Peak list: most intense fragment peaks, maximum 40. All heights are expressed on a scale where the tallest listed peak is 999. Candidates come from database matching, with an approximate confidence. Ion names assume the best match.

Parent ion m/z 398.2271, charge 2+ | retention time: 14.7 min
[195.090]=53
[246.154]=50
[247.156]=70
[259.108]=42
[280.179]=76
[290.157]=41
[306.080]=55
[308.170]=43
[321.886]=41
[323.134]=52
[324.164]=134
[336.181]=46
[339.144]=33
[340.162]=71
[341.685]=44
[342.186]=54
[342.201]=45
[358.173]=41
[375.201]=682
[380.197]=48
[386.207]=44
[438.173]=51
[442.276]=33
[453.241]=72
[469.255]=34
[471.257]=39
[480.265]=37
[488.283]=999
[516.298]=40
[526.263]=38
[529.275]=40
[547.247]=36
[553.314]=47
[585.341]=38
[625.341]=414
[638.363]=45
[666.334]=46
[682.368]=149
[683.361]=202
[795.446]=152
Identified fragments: 246.15 is y2, 280.18 is a3, 290.16 is b3-H2O, 308.17 is b3, 341.69 is y6^2+, 358.17 is y3-NH3, 375.20 is y3, 471.26 is y4-NH3, 488.28 is y4, 625.34 is y5, 682.37 is y6, 795.45 is p
Likeliest peptide: LGHLEAR
Assignment confidence: 99%
Mods: none | Elemental formula: C34H58N12O10 | Monoisotopic mass: 794.4399 Da | Precursor mass error: -0.3 ppm | Protein match: 2-hydroxychromene-2-carboxylate isomerase (CCNA_01229, A0A0H3C6V0) | Residues: 212-218 | Taxon: Caulobacter vibrioides | Measured neutral mass: 794.440 Da | Order not shown by the fragments: A6-R7

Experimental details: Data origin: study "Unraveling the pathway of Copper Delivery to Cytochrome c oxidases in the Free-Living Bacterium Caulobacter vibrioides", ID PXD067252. The sample was sourced from Caulobacter vibrioides NA1000. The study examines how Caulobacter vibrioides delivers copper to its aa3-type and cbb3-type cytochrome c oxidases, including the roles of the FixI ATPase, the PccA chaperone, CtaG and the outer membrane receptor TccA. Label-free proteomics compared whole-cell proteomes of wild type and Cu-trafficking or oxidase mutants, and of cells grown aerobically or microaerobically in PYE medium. Sample conditions: strain: NA1000; material: whole cells. Protein cleavage by trypsin. Instrument = timsTOF Pro.